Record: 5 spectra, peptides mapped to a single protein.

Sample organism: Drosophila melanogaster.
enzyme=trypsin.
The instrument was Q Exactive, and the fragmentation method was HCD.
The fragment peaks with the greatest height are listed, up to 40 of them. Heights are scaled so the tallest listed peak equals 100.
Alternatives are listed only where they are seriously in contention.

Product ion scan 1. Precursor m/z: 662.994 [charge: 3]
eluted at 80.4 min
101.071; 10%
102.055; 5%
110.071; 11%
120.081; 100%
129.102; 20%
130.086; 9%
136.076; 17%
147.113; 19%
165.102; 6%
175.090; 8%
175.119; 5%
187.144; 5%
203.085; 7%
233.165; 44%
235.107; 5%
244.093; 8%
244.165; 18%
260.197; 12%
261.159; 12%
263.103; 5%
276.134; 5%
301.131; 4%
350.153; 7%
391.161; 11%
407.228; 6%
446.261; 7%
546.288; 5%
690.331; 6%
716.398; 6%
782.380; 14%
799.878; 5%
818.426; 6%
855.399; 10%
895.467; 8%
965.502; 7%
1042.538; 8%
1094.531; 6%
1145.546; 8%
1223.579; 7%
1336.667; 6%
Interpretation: LFQDFLEEFKEDGEIK
Posterior probability: 0.99
Interpreted peaks:
y1 +K 147.113
y2 +I 260.197
y4 +GE 446.261
y6 +ED 690.331
y7 +K 818.426
y8 +F 965.502
y9 +E 1094.531
y10 +E 1223.579
y11 +L 1336.667
b2 +LF 261.159
b13²⁺ 799.878
y1-H2O 129.102
y1-NH3 130.086
a2 233.165
int. DF-CO 235.107
int. QD 244.093
int. DF 263.103
int. FQ 276.134
int. FQD 391.161
imm. Q 101.071
imm. E 102.055
imm. F 120.081

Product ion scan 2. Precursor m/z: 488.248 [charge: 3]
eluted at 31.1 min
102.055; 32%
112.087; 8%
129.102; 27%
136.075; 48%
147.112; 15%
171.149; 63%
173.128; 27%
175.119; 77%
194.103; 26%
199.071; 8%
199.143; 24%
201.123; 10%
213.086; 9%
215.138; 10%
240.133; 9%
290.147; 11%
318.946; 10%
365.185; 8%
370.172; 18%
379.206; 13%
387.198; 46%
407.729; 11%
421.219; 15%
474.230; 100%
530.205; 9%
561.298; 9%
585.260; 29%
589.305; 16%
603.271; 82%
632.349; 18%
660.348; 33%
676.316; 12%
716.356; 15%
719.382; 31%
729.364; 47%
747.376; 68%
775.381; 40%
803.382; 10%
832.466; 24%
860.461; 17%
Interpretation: YTRPAASLESPDR
Posterior probability: 0.99
Interpreted peaks:
y1 +R 175.119
y2 +D 290.147
y3 +P 387.198
y3²⁺ 194.103
y4 +S 474.230
y5 +E 603.271
y6 +L 716.356
y7 +S 803.382
b3 +YTR 421.219
b5 +PA 589.305
b6 +A 660.348
b7 +S 747.376
b8 +L 860.461
y3-NH3 370.172
y5-H2O 585.260
b7-H2O 729.364
b7-H2O²⁺ 365.185
a6 632.349
a7 719.382
a8 832.466
int. SL-CO 173.128
int. SL 201.123
int. PD 213.086
int. PAA 240.133
imm. E 102.055
imm. R-NH3 112.087
imm. Y 136.075

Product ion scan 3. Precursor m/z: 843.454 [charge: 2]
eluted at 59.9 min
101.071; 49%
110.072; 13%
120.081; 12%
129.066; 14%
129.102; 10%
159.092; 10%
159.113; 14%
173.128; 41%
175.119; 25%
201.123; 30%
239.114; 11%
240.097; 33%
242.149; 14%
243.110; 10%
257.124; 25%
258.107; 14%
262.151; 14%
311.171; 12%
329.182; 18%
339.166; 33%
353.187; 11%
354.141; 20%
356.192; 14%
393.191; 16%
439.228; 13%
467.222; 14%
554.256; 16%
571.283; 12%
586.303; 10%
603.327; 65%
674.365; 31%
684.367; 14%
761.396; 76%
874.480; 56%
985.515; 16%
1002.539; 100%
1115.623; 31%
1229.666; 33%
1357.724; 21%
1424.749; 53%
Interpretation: SLQQNIQLSAPIMSR
Posterior probability: 0.99
Interpreted peaks:
y1 +R 175.119
y2 +S 262.151
y3 +M 393.191
y5 +PI 603.327
y6 +A 674.365
y7 +S 761.396
y8 +L 874.480
y9 +Q 1002.539
y10 +I 1115.623
y11 +N 1229.666
y12 +Q 1357.724
b2 +SL 201.123
b3 +Q 329.182
b5 +QN 571.283
b6 +I 684.367
b13 1424.749
y5-NH3 586.303
y9-NH3 985.515
b3-H2O 311.171
b4-H2O 439.228
b5-NH3 554.256
a2 173.128
int. LQ 242.149
int. QN 243.110
int. QQ 257.124
int. QNI 356.192
imm. Q 101.071

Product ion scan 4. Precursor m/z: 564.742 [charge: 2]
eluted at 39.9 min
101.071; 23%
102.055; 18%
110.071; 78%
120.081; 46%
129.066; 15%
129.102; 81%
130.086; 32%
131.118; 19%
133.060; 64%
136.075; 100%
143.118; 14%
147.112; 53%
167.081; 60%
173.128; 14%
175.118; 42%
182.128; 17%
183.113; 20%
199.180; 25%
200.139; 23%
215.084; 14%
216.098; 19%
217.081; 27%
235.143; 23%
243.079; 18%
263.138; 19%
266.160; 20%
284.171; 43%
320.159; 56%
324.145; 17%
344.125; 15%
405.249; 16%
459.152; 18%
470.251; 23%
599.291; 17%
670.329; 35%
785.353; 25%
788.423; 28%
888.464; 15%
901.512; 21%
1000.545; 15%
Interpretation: [-17.0265]-QMTDAEWHK
Posterior probability: 0.99
Interpreted peaks:
y1 +K 147.112
y2 +H 284.171
y3 +W 470.251
y4 +E 599.291
y5 +A 670.329
y6 +D 785.353
b2 +[-17.0265]-QM 243.079
b3 +T 344.125
b4 +D 459.152
y1-H2O 129.102
y1-NH3 130.086
y2-H2O 266.160
a2 215.084
imm. Q 101.071
imm. E 102.055
imm. H 110.071

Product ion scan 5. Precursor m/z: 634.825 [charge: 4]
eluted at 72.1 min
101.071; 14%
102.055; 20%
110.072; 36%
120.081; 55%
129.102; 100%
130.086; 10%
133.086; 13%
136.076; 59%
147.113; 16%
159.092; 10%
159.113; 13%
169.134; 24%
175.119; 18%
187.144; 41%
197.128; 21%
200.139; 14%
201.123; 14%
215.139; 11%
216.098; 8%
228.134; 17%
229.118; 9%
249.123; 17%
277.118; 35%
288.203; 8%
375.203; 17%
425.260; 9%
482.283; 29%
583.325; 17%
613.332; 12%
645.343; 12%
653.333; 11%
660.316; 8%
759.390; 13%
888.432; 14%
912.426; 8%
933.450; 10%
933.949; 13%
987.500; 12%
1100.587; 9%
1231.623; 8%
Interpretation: [-17.0265]-QFKPVISQEAGHMLVENYGHLR
Posterior probability: 0.99
Interpreted peaks:
y1 +R 175.119
y2 +L 288.203
y3 +H 425.260
y4 +G 482.283
y5 +Y 645.343
y6 +N 759.390
y7 +E 888.432
y8 +V 987.500
y9 +L 1100.587
y10 +M 1231.623
b5 583.325
b12²⁺ 653.333
y16-NH3²⁺ 912.426
int. PV-CO 169.134
int. PV 197.128
int. IS 201.123
int. SQ 216.098
int. VE 229.118
imm. Q 101.071
imm. E 102.055
imm. H 110.072
imm. F 120.081
imm. Y 136.076

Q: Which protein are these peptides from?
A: DNA replication licensing factor Mcm6 (Mcm6, Q9V461).

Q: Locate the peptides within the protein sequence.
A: LFQDFLEEFKEDGEIK (24-39), YTRPAASLESPDR (40-52), QMTDAEWHK (320-328), SLQQNIQLSAPIMSR (507-521), QFKPVISQEAGHMLVENYGHLR (573-594).

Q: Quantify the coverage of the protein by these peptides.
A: A total of 75 of 817 residues (9%).